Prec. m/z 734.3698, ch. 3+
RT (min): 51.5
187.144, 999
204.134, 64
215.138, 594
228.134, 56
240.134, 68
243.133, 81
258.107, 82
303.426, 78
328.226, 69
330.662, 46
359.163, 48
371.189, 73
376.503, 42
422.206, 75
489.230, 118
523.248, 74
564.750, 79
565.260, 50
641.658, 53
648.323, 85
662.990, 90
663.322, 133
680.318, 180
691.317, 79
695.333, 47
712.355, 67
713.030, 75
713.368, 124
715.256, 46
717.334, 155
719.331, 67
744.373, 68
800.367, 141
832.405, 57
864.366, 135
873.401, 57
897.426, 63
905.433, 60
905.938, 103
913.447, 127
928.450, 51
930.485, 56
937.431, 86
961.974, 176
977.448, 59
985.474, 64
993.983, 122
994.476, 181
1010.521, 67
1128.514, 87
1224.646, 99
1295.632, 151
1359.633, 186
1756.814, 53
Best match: TIIEQEKPDAVIM(+15.99)GHTAM(+15.99)GK
Estimated confidence: almost certain, 99%
Modifications: oxidation on M13 and oxidation on M18 | Formula: C93H157N25O32S2 | Calculated mass: 2200.0868 Da | Precursor mass error: +0.4 ppm | Intensity explained: 69% | Bonds covered: 11 of 19 | Organism: Bacillus atrophaeus | Observed mass: 2200.088 Da | Stretches of unproven order: T1-I2, E4-E6, P8-V11, A17-M18, G19-K20
Ions assigned:
a2+	187.144
y2+	204.134
b2+	215.138
internal IE	243.133
internal EQ	258.107
b3+	328.226
y6++	330.662
internal IEQ	371.189
y4+	422.206
y9++	489.230
y5+	523.248
y13-CH4SO++	648.323
y18+++	662.990
y18+++ M+1	663.322
y13++	680.318
y7+	717.334
y14++	744.373
y15-NH3++	800.367
y8+	864.366
y17-H2O++	928.450
y17++	937.431
y9+	977.448
y18-NH3++	985.474
y18++	993.983
y18++ M+1	994.476
b11+	1224.646
y13-CH4SO+	1295.632
y13+	1359.633

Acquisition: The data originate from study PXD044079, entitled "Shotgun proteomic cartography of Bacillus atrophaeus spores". The sample was sourced from Bacillus atrophaeus ATCC 9372. Recorded for this sample: strain: ATCC 9372; material: spores; extract: SDS-PAGE single band, trypsin digest. Enzyme used for proteolysis: trypsin. The mass spectrometer was Q Exactive HF.